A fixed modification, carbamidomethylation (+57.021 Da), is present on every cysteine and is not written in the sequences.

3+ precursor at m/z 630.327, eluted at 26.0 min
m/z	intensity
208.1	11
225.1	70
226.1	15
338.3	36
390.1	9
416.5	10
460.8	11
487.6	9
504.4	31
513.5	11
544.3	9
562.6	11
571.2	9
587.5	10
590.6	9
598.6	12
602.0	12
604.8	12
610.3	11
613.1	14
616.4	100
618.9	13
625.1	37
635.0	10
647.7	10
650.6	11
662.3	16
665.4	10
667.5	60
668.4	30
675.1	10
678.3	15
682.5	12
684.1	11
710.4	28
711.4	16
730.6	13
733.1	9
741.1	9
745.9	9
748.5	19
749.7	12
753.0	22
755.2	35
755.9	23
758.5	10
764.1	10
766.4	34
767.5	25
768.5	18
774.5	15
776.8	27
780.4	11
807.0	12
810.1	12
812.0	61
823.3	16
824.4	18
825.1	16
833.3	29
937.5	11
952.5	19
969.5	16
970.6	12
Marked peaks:
* 504.4 = y4+
* 667.5 = y5+
* 766.4 = y6+
* 937.5 = y7+
* 590.6 = y9++
* 225.1 = b2+
* 338.3 = b3+
* 710.4 = b6+
* 952.5 = b8+
* 562.6 = b9++
* 668.4 = y5+ isotope
* 711.4 = b6+ isotope
Interpretation: SHLWADIEK(carb)VYNSKR
ID confidence: probable, 90%
Modifications: carbamylation on K9
Calculated mass: 1887.9591 Da
Bonds covered: 7 of 14
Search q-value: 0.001
Protein's organism: Caenorhabditis elegans
Order not fixed by the main ion series: S1-H2, W4-D6, I7-E8, N12-R15

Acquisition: The sample was obtained from Caenorhabditis elegans. Conditions of this sample: strain: N2; genotype: wild type; material: whole worms; time: young adult; extract: amyloid enrichment (water-recovered, NaCl-precipitated insoluble fraction). Digest: trypsin. These are HCD spectra acquired on Orbitrap Fusion Lumos. Fragment tolerance: 0.5 m/z.